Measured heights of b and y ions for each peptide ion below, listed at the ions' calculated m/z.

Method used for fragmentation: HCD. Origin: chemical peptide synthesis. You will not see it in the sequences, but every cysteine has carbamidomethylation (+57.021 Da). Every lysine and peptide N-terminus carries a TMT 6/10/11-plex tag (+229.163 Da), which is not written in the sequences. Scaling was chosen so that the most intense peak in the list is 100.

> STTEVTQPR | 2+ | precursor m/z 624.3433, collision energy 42
175.1190 <5> "y1"
272.1717 <18> "y2"
317.2022 <42> "b1"
365.1981 <12> "y6²⁺"
400.2303 <8> "y3"
418.2499 <28> "b2"
466.2458 <18> "y8²⁺"
501.2780 <19> "y4"
519.2976 <31> "b3"
600.3464 <23> "y5"
729.3890 <71> "y6"
747.4086 <100> "b5"
830.4366 <39> "y7"
931.4843 <41> "y8"

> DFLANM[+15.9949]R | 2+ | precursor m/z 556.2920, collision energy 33
175.1190 <93> "y1"
322.1544 <6> "y2"
345.1971 <100> "b1"
436.1973 <2> "y3"
492.2656 <31> "b2"
605.3496 <42> "b3"
620.3185 <6> "y5"
676.3867 <40> "b4"
767.3868 <15> "y6"
790.4297 <33> "b5"
937.4651 <6> "b6"

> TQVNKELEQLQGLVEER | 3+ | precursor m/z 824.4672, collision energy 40
175.1190 <100> "y1"
304.1616 <98> "y2"
331.2179 <39> "b1"
433.2041 <15> "y3"
459.2765 <54> "b2"
515.3265 <21> "b5²⁺"
532.2725 <14> "y4"
558.3448 <27> "b3"
579.8478 <63> "b6²⁺"
636.3898 <31> "b7²⁺"
645.3566 <9> "y5"
672.3878 <22> "b4"
700.9111 <60> "b8²⁺"
702.3781 <38> "y6"
764.9404 <76> "b9²⁺"
821.4824 <25> "b10²⁺"
830.4366 <28> "y7"
885.5117 <23> "b11²⁺"
900.5068 <6> "y13²⁺"
914.0225 <33> "b12²⁺"
943.5208 <28> "y8"
957.5283 <11> "y14²⁺"
970.5645 <8> "b13²⁺"
1007.0626 <7> "y15²⁺"
1020.0987 <2> "b14²⁺"
1029.6458 <3> "b5"
1071.0918 <6> "y16²⁺"
1071.5793 <37> "y9"
1084.6200 <4> "b15²⁺"
1149.1412 <13> "b16²⁺"
1200.6219 <24> "y10"
1271.7723 <4> "b7"
1313.7059 <23> "y11"
1400.8149 <4> "b8"
1442.7485 <12> "y12"
1528.8735 <2> "b9"
1641.9576 <2> "b10"
1914.0493 <1> "y14"

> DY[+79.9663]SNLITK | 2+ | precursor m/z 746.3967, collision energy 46
345.1971 <100> "b1"
376.2757 <53> "y1"
477.3234 <53> "y2"
588.2268 <21> "b2"
590.4075 <17> "y3"
675.2589 <14> "b3"
703.4915 <7> "y4"
789.3018 <85> "b4"
902.3858 <23> "b5"
1015.4699 <4> "b6"